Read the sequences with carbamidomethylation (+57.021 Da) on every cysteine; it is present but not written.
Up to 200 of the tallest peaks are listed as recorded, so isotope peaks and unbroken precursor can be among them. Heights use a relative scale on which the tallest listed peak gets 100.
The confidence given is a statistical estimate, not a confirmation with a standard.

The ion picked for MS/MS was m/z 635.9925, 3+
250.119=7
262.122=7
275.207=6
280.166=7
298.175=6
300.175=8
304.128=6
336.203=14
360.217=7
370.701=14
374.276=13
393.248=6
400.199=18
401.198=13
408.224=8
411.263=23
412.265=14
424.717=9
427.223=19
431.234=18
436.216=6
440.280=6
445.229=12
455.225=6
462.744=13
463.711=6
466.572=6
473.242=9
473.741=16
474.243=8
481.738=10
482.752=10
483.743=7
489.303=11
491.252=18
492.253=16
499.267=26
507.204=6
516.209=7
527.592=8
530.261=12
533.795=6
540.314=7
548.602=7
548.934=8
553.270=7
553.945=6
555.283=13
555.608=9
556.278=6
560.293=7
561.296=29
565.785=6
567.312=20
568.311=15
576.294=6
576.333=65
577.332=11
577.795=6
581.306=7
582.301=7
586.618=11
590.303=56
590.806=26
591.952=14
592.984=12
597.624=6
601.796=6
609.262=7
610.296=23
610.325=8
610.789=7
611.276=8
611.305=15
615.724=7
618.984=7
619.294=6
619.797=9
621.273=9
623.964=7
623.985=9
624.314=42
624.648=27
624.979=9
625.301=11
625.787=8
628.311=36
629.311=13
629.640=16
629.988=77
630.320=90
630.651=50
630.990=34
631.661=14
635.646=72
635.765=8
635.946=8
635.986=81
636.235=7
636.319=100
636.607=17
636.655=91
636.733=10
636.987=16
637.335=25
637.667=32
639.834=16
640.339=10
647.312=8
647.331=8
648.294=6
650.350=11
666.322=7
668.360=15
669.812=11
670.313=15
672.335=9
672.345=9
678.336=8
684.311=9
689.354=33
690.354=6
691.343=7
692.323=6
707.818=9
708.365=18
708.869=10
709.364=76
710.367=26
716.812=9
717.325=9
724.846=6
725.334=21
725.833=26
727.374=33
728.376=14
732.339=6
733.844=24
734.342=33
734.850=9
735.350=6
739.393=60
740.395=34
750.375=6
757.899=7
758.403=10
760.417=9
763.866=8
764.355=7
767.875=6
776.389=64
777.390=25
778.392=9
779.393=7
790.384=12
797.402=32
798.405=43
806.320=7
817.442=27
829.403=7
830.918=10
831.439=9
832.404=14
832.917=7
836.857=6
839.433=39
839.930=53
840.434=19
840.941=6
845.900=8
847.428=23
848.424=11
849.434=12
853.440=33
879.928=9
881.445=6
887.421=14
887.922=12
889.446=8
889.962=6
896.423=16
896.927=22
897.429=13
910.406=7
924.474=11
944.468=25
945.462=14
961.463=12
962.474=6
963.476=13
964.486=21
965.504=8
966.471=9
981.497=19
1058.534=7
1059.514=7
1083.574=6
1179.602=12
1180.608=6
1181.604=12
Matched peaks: 275.21 = y2 +KK | 374.28 = y3 +V | 489.30 = y4 +D | 576.33 = y5 +S | 739.39 = y6 +Y | 853.44 = y7 +N | 427.22 = y7^2+ | 924.47 = y8 +A | 462.74 = y8^2+ | 981.50 = y9 +G | 1179.60 = y11 +PT | 590.30 = y11^2+ | 639.83 = y12^2+ +V | 708.37 = y13^2+ +H | 757.90 = y14^2+ +V | 839.43 = y15^2+ +Y | 592.98 = y16^3+ +V | 491.25 = b4 | 628.31 = b5 +H | 727.37 = b6 +V | 963.48 = y9-H2O | 581.31 = y11-H2O^2+ | 830.92 = y15-NH3^2+ | 473.24 = b4-H2O | 610.30 = b5-H2O | 709.36 = b6-H2O | 964.49 = b9-H2O | 482.75 = b9-H2O^2+ | 629.99 = parent-H2O^3+ | 280.17 = internal VPT-H2O | 298.18 = internal VPT | 336.20 = internal VHV | 400.20 = internal YVH | 499.27 = internal VYVH | 577.33 = y5 iso1 | 590.81 = y11^2+ iso1 | 629.31 = b5 iso1 | 630.32 = parent-H2O^3+ iso1 | 630.65 = parent-H2O^3+ iso2 | 630.99 = parent-H2O^3+ iso3 | 640.34 = y12^2+ iso1 | 708.87 = y13^2+ iso1 | 710.37 = b6-H2O iso1 | 728.38 = b6 iso1 | 740.40 = y6 iso1 | 758.40 = y14^2+ iso1 | 839.93 = y15^2+ iso1 | 840.43 = y15^2+ iso2 | 840.94 = y15^2+ iso3 | 1180.61 = y11 iso1
Assignment: EVYVHVPTGANYSDVKK
Assignment confidence: near certain, 99%
Modified residues: none; Monoisotopic mass: 1904.9632 Da; Precursor mass error: -4.0 ppm; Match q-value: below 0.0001; Measured neutral mass: 1904.956 Da; Order not shown by the fragments: P7-T8

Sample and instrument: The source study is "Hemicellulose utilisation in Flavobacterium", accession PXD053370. Taxon: Flavobacterium sp. F52. Sample details: strain: DSM2064 (UW101); material: whole cells; medium: minimal A medium with glucose. Digestion enzyme: trypsin. Instrument | Orbitrap Fusion.